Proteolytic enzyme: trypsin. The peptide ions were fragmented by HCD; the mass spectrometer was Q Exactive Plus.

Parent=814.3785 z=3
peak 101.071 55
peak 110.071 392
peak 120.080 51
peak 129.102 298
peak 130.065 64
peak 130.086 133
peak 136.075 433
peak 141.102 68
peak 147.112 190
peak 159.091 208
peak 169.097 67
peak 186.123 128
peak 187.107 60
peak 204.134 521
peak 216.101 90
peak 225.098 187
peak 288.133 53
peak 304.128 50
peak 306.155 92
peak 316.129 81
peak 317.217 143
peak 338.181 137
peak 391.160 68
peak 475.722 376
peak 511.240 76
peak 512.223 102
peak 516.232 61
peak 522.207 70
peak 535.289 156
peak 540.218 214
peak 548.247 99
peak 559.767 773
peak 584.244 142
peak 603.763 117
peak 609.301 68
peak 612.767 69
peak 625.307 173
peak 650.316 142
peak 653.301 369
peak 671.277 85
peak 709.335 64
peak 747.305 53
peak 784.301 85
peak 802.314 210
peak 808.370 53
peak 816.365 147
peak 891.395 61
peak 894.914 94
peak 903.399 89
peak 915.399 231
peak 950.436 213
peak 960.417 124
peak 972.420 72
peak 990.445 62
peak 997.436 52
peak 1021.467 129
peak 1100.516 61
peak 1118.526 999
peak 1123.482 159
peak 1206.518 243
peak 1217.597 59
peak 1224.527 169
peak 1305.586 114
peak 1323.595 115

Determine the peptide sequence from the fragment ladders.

The neutral mass is 2440.114 Da for the 3+ precursor at m/z 814.3785.

y series, C-terminal residue first, counted from water plus a proton (19.018):
y1 147.112: +128.094 = K
y2 204.134: +57.022 = G
y3 317.217: +113.083 = L/I
y5 535.289: +218.072 = perhaps A + M(+15.99), or M + S (order unknown)
y6 650.316: +115.027 = D
y8 950.436: +300.120 = perhaps H + Y, or N + W (order unknown)
y9 1021.467: +71.031 = A
y10 1118.526: +97.059 = P
y11 1217.597: +99.071 = V
Last y -> MH+ (whole peptide): 1223.52 = a stretch of undetermined residues

The b ions, taken from the N-terminus, build up from a proton (1.007):
b2 316.129: +315.122 = perhaps E + W (order unknown)
b4 540.218: +224.089 = perhaps H + S (order unknown)
b5 653.301: +113.083 = L/I
b6 816.365: +163.064 = Y
b7 903.399: +87.034 = S
b8 960.417: +57.018 = G
b9 1123.482: +163.065 = Y
b10 1224.527: +101.045 = T
b11 1323.595: +99.068 = V

From these steps alone: <315.122><224.089>LYSGYTVPA<300.120>D<218.072>LGK. Any L could be I.

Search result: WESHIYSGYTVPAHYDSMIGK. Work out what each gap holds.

315.122: WE, 315.122 by calculation
224.089: SH, 224.091 by calculation
300.120: HY, 300.122 by calculation
218.072: SM, 218.073 by calculation
Whole peptide: calculated 2440.116 Da, measured 2440.114.

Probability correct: 99%
Fragment ions:
mz,ion
1118.526,y10
559.767,y10^2
204.134,y2
136.075,Imm-Y
110.071,Imm-H
475.722,y8^2
653.301,b5
129.102,y1-H2O
1206.518,b10-H2O
540.218,b4
950.436,y8
159.091,Imm-W
147.112,y1
225.098,int(SH)
625.307,a5
1224.527,b10
1123.482,b9
535.289,y5
816.365,b6
317.217,y3
584.244,int(PAHYD)
650.316,y6
338.181,int(SHI)
130.086,y1-NH3
1021.467,y9
186.123,y2-H2O
960.417,b8
603.763,b10-H2O^2
1323.595,b11
1305.586,b11-H2O
512.223,a4
894.914,y16^2
306.155,int(PAH)
903.399,b7
671.277,int(PAHYDS)
316.129,b2
511.240,y9^2
522.207,b4-H2O
612.767,b10^2
141.102,int(PA-CO)
609.301,y11^2
169.097,int(PA)
709.335,y19^3
1100.516,y10-H2O
187.107,y2-NH3
1217.597,y11
288.133,a2
808.370,prec-H2O^3
997.436,b17^2